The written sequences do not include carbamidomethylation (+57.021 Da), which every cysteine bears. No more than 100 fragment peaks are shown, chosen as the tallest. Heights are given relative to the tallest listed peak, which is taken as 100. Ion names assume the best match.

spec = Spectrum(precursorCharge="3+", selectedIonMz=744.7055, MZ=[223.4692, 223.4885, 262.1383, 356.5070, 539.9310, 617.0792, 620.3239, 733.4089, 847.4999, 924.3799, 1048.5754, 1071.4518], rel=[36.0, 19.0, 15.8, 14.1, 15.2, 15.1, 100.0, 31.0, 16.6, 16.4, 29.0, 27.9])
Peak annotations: 262.1383 is y(2)+, 620.3239 is y(6)+, 733.4089 is y(7)+, 924.3799 is b(7)+, 1048.5754 is y(10)+, 1071.4518 is b(8)+
Candidate: ERYSEMQFLMALIGSTLDK
How sure: 90%
Mass error: -0.9 ppm; Cleavages seen: 6 of 18; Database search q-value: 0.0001; Neutral mass: 2231.095 Da

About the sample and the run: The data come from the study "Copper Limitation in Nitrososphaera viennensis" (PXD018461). Source organism: Nitrososphaera viennensis EN76. Sample details: strain: EN76; material: cells; treatment: copper limitation (TETA chelator); time: 13 days; extract: TRIzol protein extract. Proteins were cut into peptides with trypsin. Data were collected on Q Exactive Plus. Charge deconvolution was applied to those fragments whose charge was readable.